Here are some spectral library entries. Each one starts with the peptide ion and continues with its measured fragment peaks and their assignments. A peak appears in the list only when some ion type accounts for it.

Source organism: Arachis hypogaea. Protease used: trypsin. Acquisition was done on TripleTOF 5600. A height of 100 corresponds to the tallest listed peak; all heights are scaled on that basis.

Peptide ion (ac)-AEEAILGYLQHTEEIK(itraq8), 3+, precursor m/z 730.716
221.094 : 13 (int GY),
231.097 : 5 (int TE),
242.150 : 4 (int LQ),
243.096 : 46 (b2),
259.091 : 41 (int EE),
284.197 : 3 (int ILG),
330.131 : 10 (int EEA),
334.176 : 11 (int LGY),
344.143 : 3 (a3),
372.139 : 100 (b3),
425.164 : 3 (b4-H2O),
443.179 : 68 (b4),
451.318 : 22 (y1),
497.200 : 4 (int HTEE),
556.263 : 12 (b5),
564.396 : 9 (y2),
693.458 : 6 (y3),
822.489 : 11 (y4),
923.545 : 15 (y5),
1042.586 : 6 (y6-H2O),
1060.600 : 11 (y6),
1170.639 : 3 (y7-H2O),
1504.821 : 3 (y10-NH3),
1521.826 : 15 (y10),
1634.921 : 8 (y11)
Reliability: 99%

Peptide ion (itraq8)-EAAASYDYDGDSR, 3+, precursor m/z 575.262
175.119 : 32 (y1),
245.124 : 16 (y2-NH3),
251.101 : 31 (int SY),
262.148 : 100 (y2),
360.146 : 6 (y3-NH3),
366.133 : 9 (int SYD),
406.262 : 7 (a1),
417.178 : 6 (y4-NH3),
434.196 : 44 (y4),
434.259 : 60 (b1),
477.289 : 9 (a2),
487.282 : 6 (b2-H2O),
505.290 : 91 (b2),
549.232 : 38 (y5),
647.362 : 46 (b4),
712.296 : 42 (y6),
716.395 : 25 (b5-H2O),
734.392 : 12 (b5),
827.320 : 29 (y7),
1012.508 : 11 (b7),
1148.470 : 6 (y10)
Reliability: 99%

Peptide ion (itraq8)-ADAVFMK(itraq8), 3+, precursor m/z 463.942
305.211 : 7 (intact tag),
376.248 : 20 (b1),
451.314 : 42 (y1),
491.276 : 100 (b2),
534.318 : 12 (a3),
562.310 : 64 (b3),
582.359 : 23 (y2),
661.385 : 23 (b4),
729.429 : 7 (y3),
808.447 : 5 (b5)
Reliability: 99%

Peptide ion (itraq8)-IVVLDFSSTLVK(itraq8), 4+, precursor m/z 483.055
185.163 : 8 (int VL-CO),
187.143 : 4 (int TL-CO),
199.144 : 3 (int VV),
201.123 : 4 (int LD-CO),
207.112 : 3 (int FS-CO),
213.159 : 5 (int VL),
215.136 : 2 (int TL),
217.097 : 4 (int FS-H2O),
229.116 : 8 (int LD),
235.108 : 30 (int FS),
263.100 : 8 (int DF),
305.210 : 21 (intact tag),
376.186 : 3 (int LDF),
390.299 : 11 (a1),
418.294 : 100 (b1),
451.316 : 59 (y1),
489.367 : 7 (a2),
517.364 : 75 (b2),
550.386 : 36 (y2),
588.441 : 3 (a3),
616.431 : 40 (b3),
663.470 : 5 (y3),
729.506 : 3 (b4),
844.536 : 25 (b5),
851.561 : 2 (y5),
938.591 : 3 (y6),
991.624 : 3 (b6)
Reliability: 99%

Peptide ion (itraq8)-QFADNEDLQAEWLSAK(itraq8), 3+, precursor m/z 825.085
159.090 : 54 (imm W),
172.107 : 5 (int QA-CO),
200.102 : 5 (int QA),
201.123 : 7 (int LS),
242.150 : 9 (int LQ),
329.148 : 7 (int QAE),
359.119 : 4 (int DNE),
405.278 : 6 (a1),
433.273 : 80 (b1),
451.319 : 39 (y1),
522.358 : 28 (y2),
552.353 : 7 (a2),
580.338 : 34 (b2),
609.388 : 78 (y3),
651.383 : 21 (b3),
722.474 : 38 (y4),
766.404 : 24 (b4),
880.449 : 13 (b5),
908.558 : 14 (y5),
1009.492 : 8 (b6),
1107.487 : 7 (b7-NH3),
1108.618 : 5 (y7),
1124.517 : 100 (b7),
1237.600 : 18 (b8),
1365.666 : 7 (b9),
1436.680 : 12 (b10)
Reliability: 99%